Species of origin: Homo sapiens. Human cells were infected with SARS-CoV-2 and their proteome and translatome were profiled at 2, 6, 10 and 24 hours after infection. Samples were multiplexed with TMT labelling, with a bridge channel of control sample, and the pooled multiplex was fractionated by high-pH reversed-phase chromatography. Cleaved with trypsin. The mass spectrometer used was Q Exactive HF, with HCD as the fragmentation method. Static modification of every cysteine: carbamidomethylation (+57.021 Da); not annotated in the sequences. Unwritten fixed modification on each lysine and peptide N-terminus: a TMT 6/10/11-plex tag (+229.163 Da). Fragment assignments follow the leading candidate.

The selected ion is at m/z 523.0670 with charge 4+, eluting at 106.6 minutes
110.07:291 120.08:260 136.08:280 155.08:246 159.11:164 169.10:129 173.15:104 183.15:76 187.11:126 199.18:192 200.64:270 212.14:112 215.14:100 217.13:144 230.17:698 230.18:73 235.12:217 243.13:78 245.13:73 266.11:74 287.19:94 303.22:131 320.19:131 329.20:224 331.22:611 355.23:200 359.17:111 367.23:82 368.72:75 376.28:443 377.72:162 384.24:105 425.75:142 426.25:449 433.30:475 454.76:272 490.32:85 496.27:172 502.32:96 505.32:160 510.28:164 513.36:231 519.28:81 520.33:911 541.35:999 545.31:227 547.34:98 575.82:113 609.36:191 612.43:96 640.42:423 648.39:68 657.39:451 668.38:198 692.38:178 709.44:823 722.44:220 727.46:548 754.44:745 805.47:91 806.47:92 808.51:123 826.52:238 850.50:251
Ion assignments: 376.28 (y1+ +K); 433.30 (y2+ +G); 520.33 (y3+ +S); 657.39 (y4+ +H); 329.20 (y4++); 754.44 (y5+ +P); 377.72 (y5++); 426.25 (y6++ +P); 454.76 (y7++ +G); 519.28 (y8++ +E); 575.82 (y9++ +L); 331.22 (b1+ +T); 541.35 (b3+ +PL); 640.42 (b4+ +V); 727.46 (b5+ +S); 826.52 (b6+ +V); 502.32 (y3-H2O+); 320.19 (y4-H2O++); 368.72 (y5-H2O++); 510.28 (y8-H2O++); 709.44 (b5-H2O+); 808.51 (b6-H2O+); 303.22 (a1+); 513.36 (a3+); 612.43 (a4+); 155.08 (int GP); 159.11 (int VS-CO); 169.10 (int VS-H2O); 187.11 (int VS); 215.14 (int LE-CO); 235.12 (int PH); 243.13 (int LE); 110.07 (imm H); 230.17 (intact tag)
Shortlist:
- TPLVSVLLEGPPHSGK | 99%
Mods: only the fixed ones | Precursor mass error: +1.9 ppm | Matched intensity: 71% | Protein match: Vesicle-fusing ATPase (NSF, P46459) | Position in protein: 534-549 | Neutral mass: 2088.239 Da